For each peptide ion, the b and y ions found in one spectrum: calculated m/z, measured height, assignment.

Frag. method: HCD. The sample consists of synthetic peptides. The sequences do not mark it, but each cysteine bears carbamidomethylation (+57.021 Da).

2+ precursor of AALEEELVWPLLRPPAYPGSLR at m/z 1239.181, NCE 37
175.1190	44	y1
256.1656	17	b3
288.2030	4	y2
385.2082	16	b4
514.2507	21	b5
529.3093	23	y5
613.8538	4	y11²⁺
643.2933	43	b6
692.3726	6	y6
718.9222	16	y13²⁺
756.3774	27	b7
811.9619	18	y14²⁺
855.4458	10	b8
860.4625	7	y8
861.4961	8	y15²⁺
918.0381	26	y16²⁺
957.5153	100	y9
982.5594	20	y17²⁺
1041.5251	7	b9
1047.0807	12	y18²⁺
1113.6163	3	y10
1168.1440	4	y20²⁺
1436.8373	10	y13
1520.8472	7	b13
1622.9165	5	y14
1949.0531	5	b17

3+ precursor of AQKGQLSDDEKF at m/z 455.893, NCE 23
166.0863	22	y1
200.1030	21	b2
257.1426	6	b5²⁺
269.6290	1	y4²⁺
294.1812	15	y2
313.6847	21	b6²⁺
327.1425	5	y5²⁺
328.1979	2	b3
357.2007	19	b7²⁺
370.6585	21	y6²⁺
385.2194	1	b4
414.7141	10	b8²⁺
423.2238	27	y3
427.2005	11	y7²⁺
472.2276	11	b9²⁺
513.2780	50	b5
519.7405	2	y9²⁺
536.7489	3	b10²⁺
538.2507	31	y4
583.7880	87	y10²⁺
600.7964	9	b11²⁺
626.3621	23	b6
647.8173	36	y11²⁺
653.2777	82	y5
713.3940	4	b7
740.3098	100	y6
853.3938	12	y7
943.4479	1	b9
1038.4739	3	y9
1072.4906	4	b10

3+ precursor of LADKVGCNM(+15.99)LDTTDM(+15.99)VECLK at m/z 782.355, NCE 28
147.1128	36	y1
185.1284	58	b2
260.1969	21	y2
300.1554	20	b3
420.2275	50	y3
428.2504	18	b4
429.7105	40	b8²⁺
503.2282	100	b9²⁺
506.2279	18	y8²⁺
527.3188	54	b5
549.2701	59	y4
556.7518	15	y9²⁺
584.3402	15	b6
617.2838	31	b11²⁺
648.3385	45	y5
667.8076	14	b12²⁺
795.3739	48	y6
858.4138	35	b8
910.4009	87	y7
1005.4492	48	b9
1011.4485	66	y8
1023.4542	17	y17²⁺
1080.9677	32	y18²⁺
1112.4962	80	y9
1116.4862	40	y19²⁺
1118.5333	17	b10
1227.5232	98	y10
1233.5602	25	b11
1340.6072	34	y11

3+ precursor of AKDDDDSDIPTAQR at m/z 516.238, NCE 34
175.1190	10	y1
200.1394	4	b2
286.6612	39	y5²⁺
303.1775	2	y2
315.1663	4	b3
330.6272	2	b6²⁺
374.1432	1	b7²⁺
374.2146	14	y3
430.1932	4	b4
431.6567	1	b8²⁺
444.2327	6	y8²⁺
475.2623	36	y4
545.2202	7	b5
572.3151	100	y5
660.2471	7	b6
685.3992	2	y6
747.2792	3	b7
800.4261	1	y7
862.3061	50	b8
975.3901	3	b9

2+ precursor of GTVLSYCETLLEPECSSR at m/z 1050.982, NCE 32
175.1190	16	y1
258.1448	9	b3
262.1510	2	y2
349.1830	2	y3
371.2289	3	b4
458.2609	2	b5
509.2137	7	y4
735.3090	100	y6
781.3549	2	b7
864.3516	44	y7
977.4357	40	y8
1090.5198	19	y9
1191.5674	18	y10
1320.6100	11	y11
1480.6406	17	y12
1730.7360	5	y14

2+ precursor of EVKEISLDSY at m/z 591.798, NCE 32
182.0812	100	y1
229.1183	13	b2
269.1132	77	y2
357.2133	5	b3
384.1401	6	y3
486.2558	23	b4
497.2242	1	y4
584.2562	2	y5
599.3399	16	b5
686.3719	23	b6
799.4560	6	b7
914.4829	17	b8
954.4778	11	y8
1001.5150	4	b9

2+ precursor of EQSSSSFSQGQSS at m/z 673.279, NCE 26
106.0499	9	y1
193.0819	100	y2
258.1085	42	b2
321.1405	10	y3
345.1405	10	b3
378.1619	27	y4
506.2205	32	y5
519.2045	9	b5
593.2526	50	y6
606.2366	7	b6
740.3210	15	y7
753.3050	16	b7
827.3530	17	y8
840.3370	14	b8
914.3850	14	y9
968.3956	14	b9
1001.4171	7	y10
1153.4756	18	b11

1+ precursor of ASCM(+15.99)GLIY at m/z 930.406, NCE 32
295.1652	14	y2
319.1071	32	b3
466.1425	22	b4
523.1639	69	b5
636.2480	100	b6
749.3320	14	b7

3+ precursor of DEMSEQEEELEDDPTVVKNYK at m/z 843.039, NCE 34
147.1128	21	y1
245.0768	100	b2
310.1761	9	y2
376.1173	11	b3
424.2191	23	y3
474.7793	19	y8²⁺
552.3140	33	y4
651.3824	30	y5
750.4509	9	y6
775.3909	5	y13²⁺
851.4985	8	y7
948.5513	41	y8
1063.5782	9	y9
1178.6052	12	y10
1307.6478	8	y11

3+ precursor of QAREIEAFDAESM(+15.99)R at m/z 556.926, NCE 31
175.1190	20	y1
364.1903	21	b6²⁺
399.7089	8	b7²⁺
409.1864	42	y3
436.1844	4	y7²⁺
530.7565	5	b9²⁺
538.2290	43	y4
598.3307	15	b5
609.2661	64	y5
724.2930	77	y6
727.3734	53	b6
798.4105	100	b7
871.3615	7	y7
945.4789	7	b8
1060.5059	14	b9

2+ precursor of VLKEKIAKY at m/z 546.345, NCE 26
182.0812	7	y1
213.1598	21	b2
310.1761	13	y2
341.2547	3	b3
381.2133	8	y3
391.7604	1	b7²⁺
440.2686	73	y7²⁺
455.8078	100	b8²⁺
470.2973	7	b4
494.2973	5	y4
496.8106	43	y8²⁺
598.3923	4	b5
622.3923	9	y5
711.4763	6	b6
751.4349	20	y6
782.5134	11	b7
879.5298	37	y7
910.6084	3	b8
992.6139	4	y8